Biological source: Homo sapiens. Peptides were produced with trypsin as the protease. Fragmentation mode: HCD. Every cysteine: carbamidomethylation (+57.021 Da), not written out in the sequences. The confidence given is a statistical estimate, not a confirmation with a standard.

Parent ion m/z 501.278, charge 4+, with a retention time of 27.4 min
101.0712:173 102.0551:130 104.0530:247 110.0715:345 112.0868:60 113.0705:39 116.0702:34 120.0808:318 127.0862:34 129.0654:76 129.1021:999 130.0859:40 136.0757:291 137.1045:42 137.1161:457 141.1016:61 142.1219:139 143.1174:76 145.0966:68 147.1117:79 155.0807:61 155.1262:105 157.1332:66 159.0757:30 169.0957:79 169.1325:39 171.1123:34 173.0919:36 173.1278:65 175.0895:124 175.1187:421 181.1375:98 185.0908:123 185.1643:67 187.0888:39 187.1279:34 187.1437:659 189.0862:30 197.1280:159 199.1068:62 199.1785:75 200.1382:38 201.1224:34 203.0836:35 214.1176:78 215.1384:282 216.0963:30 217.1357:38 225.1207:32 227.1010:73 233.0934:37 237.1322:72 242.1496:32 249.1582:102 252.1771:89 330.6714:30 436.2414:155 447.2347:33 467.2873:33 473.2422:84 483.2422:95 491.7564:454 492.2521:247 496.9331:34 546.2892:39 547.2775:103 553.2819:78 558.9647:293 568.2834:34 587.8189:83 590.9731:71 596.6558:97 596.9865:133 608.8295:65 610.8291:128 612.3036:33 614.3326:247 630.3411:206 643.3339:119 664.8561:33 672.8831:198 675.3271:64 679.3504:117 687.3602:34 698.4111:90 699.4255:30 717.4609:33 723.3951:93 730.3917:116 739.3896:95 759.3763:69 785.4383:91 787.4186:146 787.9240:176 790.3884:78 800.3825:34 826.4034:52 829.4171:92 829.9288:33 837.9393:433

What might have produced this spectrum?
ITITNDKGRLSKEEIER (99%)

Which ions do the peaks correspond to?
187.14 = a2, 837.94 = y14 2+, 175.12 = y1, 558.96 = y14 3+, 215.14 = b2, 630.34 = y16 3+, 672.88 = y11 2+, 787.92 = y13 2+ 13C, 197.13 = b2-H2O, 787.42 = y13 2+, 596.99 = y15 3+ 13C, 102.06 = immonium E, 730.39 = y12 2+, 596.66 = y15 3+, 829.42 = y14-NH3 2+, 608.83 = y10 2+, 675.33 = y5, 112.09 = immonium R-NH3, 546.29 = y4

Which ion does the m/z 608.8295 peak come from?
The peak at m/z 608.8295 belongs to y10 2+, i.e. the last 10 residues (GRLSKEEIER), charge 2+.

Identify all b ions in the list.
b2.

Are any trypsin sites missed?
Cleavage was missed after K7, R9 and K12, for a total of 3.